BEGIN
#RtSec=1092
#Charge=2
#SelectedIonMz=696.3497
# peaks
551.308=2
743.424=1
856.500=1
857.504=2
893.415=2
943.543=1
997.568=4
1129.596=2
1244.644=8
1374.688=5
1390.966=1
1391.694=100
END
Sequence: DRKVPFISWDE
Confidence: 0.90
Theoretical neutral mass: 1390.6881 Da; Cleavages seen: 6 of 10; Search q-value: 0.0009; Protein: NADPH:adrenodoxin oxidoreductase, mitochondrial (CELE_Y62E10A.6, Q9U1X0); Protein positions: 412-422
Fragment matches:
- precursor, 1391.694
- b10, 1244.644
- y7, 893.415
- b9, 1129.596
- b6, 743.424
- b7, 856.500
- b8, 943.543

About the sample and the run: Derived from Caenorhabditis elegans. Digestion was done with Glu-C.